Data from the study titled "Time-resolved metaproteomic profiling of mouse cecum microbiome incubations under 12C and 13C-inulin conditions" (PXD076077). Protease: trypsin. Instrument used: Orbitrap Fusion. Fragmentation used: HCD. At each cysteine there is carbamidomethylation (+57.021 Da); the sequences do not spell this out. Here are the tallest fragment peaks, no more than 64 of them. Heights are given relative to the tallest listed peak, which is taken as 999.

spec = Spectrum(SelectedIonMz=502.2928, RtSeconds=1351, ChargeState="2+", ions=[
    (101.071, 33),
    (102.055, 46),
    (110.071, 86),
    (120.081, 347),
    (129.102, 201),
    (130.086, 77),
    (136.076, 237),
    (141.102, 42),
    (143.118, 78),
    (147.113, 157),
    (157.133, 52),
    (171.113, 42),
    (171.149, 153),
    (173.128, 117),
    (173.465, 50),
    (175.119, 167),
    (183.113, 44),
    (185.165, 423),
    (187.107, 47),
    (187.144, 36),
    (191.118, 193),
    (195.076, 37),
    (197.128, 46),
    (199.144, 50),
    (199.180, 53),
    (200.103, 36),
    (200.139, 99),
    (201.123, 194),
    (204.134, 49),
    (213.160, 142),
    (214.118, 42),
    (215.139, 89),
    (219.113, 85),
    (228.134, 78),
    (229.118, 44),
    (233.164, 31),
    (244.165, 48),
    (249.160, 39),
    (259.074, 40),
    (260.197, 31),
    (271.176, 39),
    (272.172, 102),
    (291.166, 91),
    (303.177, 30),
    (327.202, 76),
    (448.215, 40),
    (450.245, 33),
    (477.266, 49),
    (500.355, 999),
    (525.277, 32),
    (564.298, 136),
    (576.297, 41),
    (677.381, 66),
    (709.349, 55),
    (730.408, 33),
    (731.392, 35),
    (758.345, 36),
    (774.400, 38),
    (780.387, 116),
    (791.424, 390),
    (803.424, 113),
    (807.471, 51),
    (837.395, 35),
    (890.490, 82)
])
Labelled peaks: 147.113 = y1 +K | 204.134 = y2 +G | 291.166 = y3 +S | 477.266 = y5 +SV | 564.298 = y6 +S | 677.381 = y7 +L | 791.424 = y8 +N | 890.490 = y9 +V | 213.160 = b2 +IV | 327.202 = b3 +N | 129.102 = y1-18 | 130.086 = y1-17 | 187.107 = y2-17 | 774.400 = y8-17 | 185.165 = a2
Best candidate: IVNLSSVSGK (99%)
Modified residues: none | Chemical formula: C43H78N12O15 | Theoretical neutral mass: 1002.5710 Da | Matched intensity: 31% | Residues whose order the peaks leave open: S6-V7